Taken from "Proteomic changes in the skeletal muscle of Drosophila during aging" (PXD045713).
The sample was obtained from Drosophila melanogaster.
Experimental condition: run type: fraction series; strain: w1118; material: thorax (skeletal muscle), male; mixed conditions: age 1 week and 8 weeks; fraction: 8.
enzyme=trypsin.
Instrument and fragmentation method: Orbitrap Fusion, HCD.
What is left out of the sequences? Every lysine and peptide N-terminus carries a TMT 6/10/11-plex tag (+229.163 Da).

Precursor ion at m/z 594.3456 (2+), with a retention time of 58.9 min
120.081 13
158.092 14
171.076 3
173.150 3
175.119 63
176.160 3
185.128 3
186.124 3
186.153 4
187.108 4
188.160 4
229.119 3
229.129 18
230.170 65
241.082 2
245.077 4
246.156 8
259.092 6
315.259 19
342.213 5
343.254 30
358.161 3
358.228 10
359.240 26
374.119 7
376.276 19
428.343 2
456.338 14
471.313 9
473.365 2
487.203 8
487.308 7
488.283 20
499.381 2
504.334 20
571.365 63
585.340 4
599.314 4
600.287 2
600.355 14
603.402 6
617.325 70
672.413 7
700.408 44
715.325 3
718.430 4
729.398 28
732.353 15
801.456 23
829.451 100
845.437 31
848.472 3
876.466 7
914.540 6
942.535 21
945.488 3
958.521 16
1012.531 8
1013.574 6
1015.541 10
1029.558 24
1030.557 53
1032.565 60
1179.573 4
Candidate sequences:
#1 LLDEEIAR (almost certain, 99%)
PTMs: only the fixed ones
Molecular formula: C49[13C]4H91N12[15N]O17
Theoretical neutral mass: 1186.6760 Da
Cleavages seen: 7 of 7
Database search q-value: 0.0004
Protein's organism: Drosophila melanogaster
Neutral mass: 1186.677 Da
Stretches of unproven order: none
Peaks accounted for: 158.092: y1-NH3; 175.119: y1; 185.128: internal IA; 229.119: internal LD; 229.129: y2-NH3; 230.170: intact tag; 241.082: internal EE-H2O; 245.077: internal DE; 246.156: y2; 259.092: internal EE; 315.259: a1; 342.213: y3-NH3; 343.254: b1; 358.161: internal LDE; 359.240: y3; 374.119: internal DEE; 428.343: a2; 456.338: b2; 487.203: internal LDEE; 488.283: y4; 571.365: b3; 585.340: parent-H2O++; 599.314: y5-H2O; 617.325: y5; 672.413: a4; 700.408: b4; 715.325: y6-NH3; 732.353: y6; 801.456: a5; 829.451: b5; 845.437: y7; 914.540: a6; 942.535: b6; 1013.574: b7